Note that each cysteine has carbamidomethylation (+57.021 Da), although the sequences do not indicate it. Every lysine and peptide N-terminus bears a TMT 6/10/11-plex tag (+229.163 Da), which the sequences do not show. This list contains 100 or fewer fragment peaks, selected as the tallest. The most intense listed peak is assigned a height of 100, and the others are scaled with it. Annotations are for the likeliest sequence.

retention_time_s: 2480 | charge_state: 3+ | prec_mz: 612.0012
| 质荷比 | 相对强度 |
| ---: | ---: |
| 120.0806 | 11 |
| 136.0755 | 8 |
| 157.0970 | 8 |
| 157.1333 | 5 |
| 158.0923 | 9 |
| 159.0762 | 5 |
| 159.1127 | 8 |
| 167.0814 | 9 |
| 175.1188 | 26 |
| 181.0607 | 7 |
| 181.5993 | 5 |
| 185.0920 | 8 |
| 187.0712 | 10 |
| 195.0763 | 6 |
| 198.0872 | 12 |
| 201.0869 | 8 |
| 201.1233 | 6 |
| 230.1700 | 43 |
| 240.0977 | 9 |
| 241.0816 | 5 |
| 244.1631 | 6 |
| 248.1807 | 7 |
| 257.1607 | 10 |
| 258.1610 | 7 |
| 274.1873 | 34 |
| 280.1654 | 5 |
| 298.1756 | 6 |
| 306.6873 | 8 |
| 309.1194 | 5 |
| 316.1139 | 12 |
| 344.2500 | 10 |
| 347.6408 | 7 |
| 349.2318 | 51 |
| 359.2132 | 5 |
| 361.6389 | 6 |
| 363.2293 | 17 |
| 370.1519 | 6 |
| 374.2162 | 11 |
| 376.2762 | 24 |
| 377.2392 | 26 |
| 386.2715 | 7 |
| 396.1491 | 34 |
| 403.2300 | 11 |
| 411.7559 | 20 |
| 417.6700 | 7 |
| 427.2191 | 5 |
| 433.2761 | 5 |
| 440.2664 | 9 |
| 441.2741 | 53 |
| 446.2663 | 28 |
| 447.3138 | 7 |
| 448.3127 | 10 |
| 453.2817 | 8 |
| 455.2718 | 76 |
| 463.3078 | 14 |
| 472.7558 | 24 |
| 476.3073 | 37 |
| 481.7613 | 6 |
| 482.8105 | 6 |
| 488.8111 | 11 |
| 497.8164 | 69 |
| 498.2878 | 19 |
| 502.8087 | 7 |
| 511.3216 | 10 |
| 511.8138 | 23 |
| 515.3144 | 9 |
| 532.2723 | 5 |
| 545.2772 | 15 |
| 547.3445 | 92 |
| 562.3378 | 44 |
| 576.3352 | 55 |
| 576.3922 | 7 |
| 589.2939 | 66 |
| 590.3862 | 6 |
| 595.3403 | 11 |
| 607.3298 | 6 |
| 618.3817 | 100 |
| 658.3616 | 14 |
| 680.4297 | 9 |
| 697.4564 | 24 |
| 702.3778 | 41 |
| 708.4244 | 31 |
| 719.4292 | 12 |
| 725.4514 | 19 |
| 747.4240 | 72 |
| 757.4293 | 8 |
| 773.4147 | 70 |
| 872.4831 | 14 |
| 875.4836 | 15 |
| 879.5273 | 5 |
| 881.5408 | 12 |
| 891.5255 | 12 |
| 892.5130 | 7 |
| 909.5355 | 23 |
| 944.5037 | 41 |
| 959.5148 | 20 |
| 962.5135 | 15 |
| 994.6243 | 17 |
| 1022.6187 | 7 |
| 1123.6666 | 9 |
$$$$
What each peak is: b4 (618.3817) | b3 (547.3445) | b5 (747.4240) | y7 (773.4147) | y5 (589.2939) | whole tag (230.1700) | y6 (702.3778) | b7-H2O (944.5037) | b2 (476.3073) | y2 (274.1873) | y1 (175.1188) | b1 (377.2392) | y9 (959.5148) | b6 (875.4836) | b7 (962.5135) | y8 (872.4831) | a5 (719.4292) | int(GEE) (316.1139) | y3 (403.2300) | imm F (120.0806) | y2-NH3 (257.1607) | a2 (448.3127) | y1-NH3 (158.0923) | a4 (590.3862) | y4 (532.2723)
Shortlist: {"FVAAEQSVALGEEVR": "confident, 99%"}
Mods: only the fixed ones; Chemical formula: C78[13C]4H133N20[15N]O26; Theoretical neutral mass: 1832.9835 Da; Backbone bonds with an ion: 14 of 14; Neutral mass: 1832.982 Da

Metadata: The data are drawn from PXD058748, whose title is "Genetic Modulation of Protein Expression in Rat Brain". The analysed material came from Rattus norvegicus. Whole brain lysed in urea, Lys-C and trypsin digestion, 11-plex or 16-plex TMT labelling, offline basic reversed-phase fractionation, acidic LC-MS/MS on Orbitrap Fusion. Experimental condition: material: whole brain. The digest was prepared with trypsin. Which instrument and fragmentation? Orbitrap Fusion and HCD.